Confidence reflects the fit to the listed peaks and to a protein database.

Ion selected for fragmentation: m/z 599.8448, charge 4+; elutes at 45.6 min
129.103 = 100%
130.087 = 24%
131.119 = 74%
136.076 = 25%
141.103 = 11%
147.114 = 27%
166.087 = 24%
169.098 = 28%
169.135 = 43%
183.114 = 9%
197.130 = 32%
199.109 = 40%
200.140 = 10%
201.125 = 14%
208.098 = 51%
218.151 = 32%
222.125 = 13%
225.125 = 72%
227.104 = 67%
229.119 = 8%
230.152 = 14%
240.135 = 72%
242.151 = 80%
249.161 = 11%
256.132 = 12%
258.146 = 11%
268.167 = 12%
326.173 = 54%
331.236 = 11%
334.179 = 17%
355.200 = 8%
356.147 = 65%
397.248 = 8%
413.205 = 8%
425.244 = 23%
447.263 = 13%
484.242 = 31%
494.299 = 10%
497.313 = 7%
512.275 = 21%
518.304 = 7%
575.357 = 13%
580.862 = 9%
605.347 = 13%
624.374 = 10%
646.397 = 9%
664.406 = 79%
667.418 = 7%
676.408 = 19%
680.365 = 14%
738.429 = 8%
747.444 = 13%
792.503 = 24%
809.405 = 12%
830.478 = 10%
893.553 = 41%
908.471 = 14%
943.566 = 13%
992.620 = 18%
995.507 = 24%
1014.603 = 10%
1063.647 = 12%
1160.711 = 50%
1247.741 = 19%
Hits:
- IQPEEKPVEVSPAVTKGLYIAK: 0.99
Elemental formula: C110H182N26O33
Error: +5.8 ppm
Intensity explained: 59%
Bond coverage: 13 of 21
Protein: Spartin (SPART, Q8N0X7)
Observed mass: 2395.350 Da
Residues whose order the peaks leave open: I1-Q2, P3-V8, E9-V10, G17-L18
Annotated peaks: 129.103 y(1)-H2O | 130.087 y(1)-NH3 | 136.076 Imm-Y | 147.114 y(1) | 200.140 y(2)-H2O | 201.125 y(2)-NH3 | 218.151 y(2) | 225.125 b(2)-NH3 | 242.151 b(2) | 256.132 int. SPA | 268.167 int. PAV | 326.173 int. PVE | 331.236 y(3) | 334.179 int. GLY | 355.200 int. EKP | 356.147 int. PEE | 413.205 int. EVSP | 425.244 int. PVEV | 447.263 int. GLYI | 484.242 int. PEEK | 494.299 y(4) | 497.313 int. PAVTK | 512.275 int. PVEVS | 580.862 y(11)++ | 624.374 y(12)++ | 664.406 y(6) | 680.365 int. PEEKPV | 738.429 y(14)++ | 792.503 y(7) | 893.553 y(8) | 992.620 y(9) | 1063.647 y(10) | 1160.711 y(11) | 1247.741 y(12)

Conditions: Sampled organism(s): Homo sapiens. Protease for the digest: trypsin. Precursor fragmentation: HCD.